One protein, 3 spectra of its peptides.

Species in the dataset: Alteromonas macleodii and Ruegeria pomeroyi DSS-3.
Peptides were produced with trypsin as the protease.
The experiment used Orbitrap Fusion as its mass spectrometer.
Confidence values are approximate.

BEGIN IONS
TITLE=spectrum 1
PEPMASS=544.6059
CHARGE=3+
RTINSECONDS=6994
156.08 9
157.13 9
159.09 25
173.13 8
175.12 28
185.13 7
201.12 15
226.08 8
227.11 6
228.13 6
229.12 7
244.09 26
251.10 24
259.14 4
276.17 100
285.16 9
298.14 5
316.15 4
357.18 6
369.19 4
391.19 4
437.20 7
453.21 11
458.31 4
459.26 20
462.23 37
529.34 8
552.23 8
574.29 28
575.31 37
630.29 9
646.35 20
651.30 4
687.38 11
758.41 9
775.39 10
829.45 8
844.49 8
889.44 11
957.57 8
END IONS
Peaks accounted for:
internal AI-CO: 157.13
W immonium: 159.09
internal SL-CO: 173.13
y1: 175.12
internal AI: 185.13
internal SL: 201.12
internal IN: 228.13
internal LD: 229.12
internal DQ: 244.09
y2-NH3: 259.14
y2: 276.17
internal SLD-H2O: 298.14
internal SLD: 316.15
internal LDQ: 357.18
b3-H2O: 369.19
y3: 391.19
y4: 462.23
y5: 575.31
b5: 630.29
y6: 646.35
y7: 775.39
y8: 889.44
Sequences that fit:
#1 WSLDQINEAIADTR | 0.99

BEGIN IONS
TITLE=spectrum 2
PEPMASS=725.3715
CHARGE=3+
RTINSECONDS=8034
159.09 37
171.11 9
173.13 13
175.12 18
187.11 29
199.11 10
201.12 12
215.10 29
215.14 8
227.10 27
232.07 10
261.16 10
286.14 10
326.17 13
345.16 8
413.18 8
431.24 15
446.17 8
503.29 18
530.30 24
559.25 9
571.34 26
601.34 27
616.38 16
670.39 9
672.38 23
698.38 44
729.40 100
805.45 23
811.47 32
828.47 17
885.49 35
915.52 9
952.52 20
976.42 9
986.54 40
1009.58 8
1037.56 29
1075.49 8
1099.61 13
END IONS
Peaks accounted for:
internal VA: 171.11
internal LS-CO: 173.13
y1: 175.12
a2: 187.11
internal LS: 201.12
b2: 215.10
internal IT: 215.14
internal AC[Carbamidomethyl]: 232.07
b3: 286.14
internal AC[Carbamidomethyl]L: 345.16
y4: 431.24
b4: 446.17
y5: 530.30
b5: 559.25
y6: 601.34
y7: 672.38
y8: 729.40
y9: 828.47
y10: 885.49
b9: 976.42
y11: 986.54
b10: 1075.49
y12: 1099.61
Sequences that fit:
#1 DVAC[Carbamidomethyl]LLSC[Carbamidomethyl]GVITGVGAAVNAAR | 0.99
Probably mixed in: LREGLEIPEWFSFPEVVK, 3+, precursor 725.72. Ions: y5 571.34, b6 698.38, y7 805.45, b7 811.47, y8 952.52, b9 1037.56

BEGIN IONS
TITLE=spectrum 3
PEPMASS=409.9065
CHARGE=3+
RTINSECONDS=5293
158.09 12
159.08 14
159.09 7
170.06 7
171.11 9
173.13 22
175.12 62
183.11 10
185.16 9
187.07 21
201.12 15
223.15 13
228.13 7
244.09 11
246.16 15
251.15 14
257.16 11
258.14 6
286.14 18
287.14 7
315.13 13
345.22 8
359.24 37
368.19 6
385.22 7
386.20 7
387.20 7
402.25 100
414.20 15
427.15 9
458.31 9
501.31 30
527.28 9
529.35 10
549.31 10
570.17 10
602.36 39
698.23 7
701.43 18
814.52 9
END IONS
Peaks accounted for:
y1-NH3: 158.09
internal AD-CO: 159.08
internal AV: 171.11
internal VT-CO: 173.13
y1: 175.12
internal VT-H2O: 183.11
internal AD: 187.07
internal VT: 201.12
internal VGA: 228.13
b3: 244.09
y2-NH3: 257.16
internal TVG: 258.14
internal DAV: 286.14
a4: 287.14
b4: 315.13
y3: 345.22
y4-NH3: 385.22
a5: 386.20
y4: 402.25
b5: 414.20
y5: 501.31
b6: 527.28
y6: 602.36
y7: 701.43
y8: 814.52
Sequences that fit:
#1 GADAVLVTVGAVR | 0.99

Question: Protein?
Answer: Oxidoreductase, zinc-binding dehydrogenase family (SPOA0430, Q5LKF1, Ruegeria pomeroyi).

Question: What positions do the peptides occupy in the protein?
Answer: DVACLLSCGVITGVGAAVNAAR (156-177), GADAVLVTVGAVR (249-261), WSLDQINEAIADTR (338-351).

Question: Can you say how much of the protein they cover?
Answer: The covered part amounts to 49 of 364 residues (13%).